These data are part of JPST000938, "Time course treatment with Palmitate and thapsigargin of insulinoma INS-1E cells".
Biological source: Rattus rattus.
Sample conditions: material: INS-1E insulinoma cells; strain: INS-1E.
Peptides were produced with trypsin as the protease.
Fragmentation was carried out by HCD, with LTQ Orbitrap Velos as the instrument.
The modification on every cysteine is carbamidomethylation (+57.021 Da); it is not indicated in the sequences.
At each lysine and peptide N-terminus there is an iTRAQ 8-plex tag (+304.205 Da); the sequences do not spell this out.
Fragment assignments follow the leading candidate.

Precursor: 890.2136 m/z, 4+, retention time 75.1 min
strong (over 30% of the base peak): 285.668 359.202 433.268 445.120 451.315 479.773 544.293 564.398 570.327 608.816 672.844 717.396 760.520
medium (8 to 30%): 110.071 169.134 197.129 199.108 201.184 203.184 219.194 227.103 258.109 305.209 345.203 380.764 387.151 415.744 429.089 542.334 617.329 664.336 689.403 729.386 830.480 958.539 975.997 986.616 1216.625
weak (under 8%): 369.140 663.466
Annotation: 110.071 imm H | 169.134 int PV-CO | 197.129 int PV | 199.108 int TP | 227.103 int PE | 258.109 int QE | 285.668 b2²⁺ | 305.209 tag ion | 359.202 b3²⁺ | 369.140 int QEE-H2O | 380.764 y4²⁺ | 387.151 int QEE | 415.744 b4²⁺ | 433.268 b1 | 451.315 y1 | 479.773 b5²⁺ | 542.334 a2 | 544.293 b6²⁺ | 564.398 y2 | 570.327 b2 | 608.816 b7²⁺ | 663.466 y3 | 664.336 b8-NH3²⁺ | 672.844 b8²⁺ | 689.403 a3 | 717.396 b3 | 729.386 b9²⁺ | 760.520 y4 | 830.480 b4 | 958.539 b5 | 986.616 y6 | 1216.625 b7
Best candidate: QHFIQEEQILEIDCTM[Oxidation]LTPEPVLK, carrying a sodium ion in place of a proton (+21.982 Da) at an undetermined site (90%)
Source protein: Glycine--tRNA ligase (Gars1, Q5I0G4); Observed mass: 3556.825 Da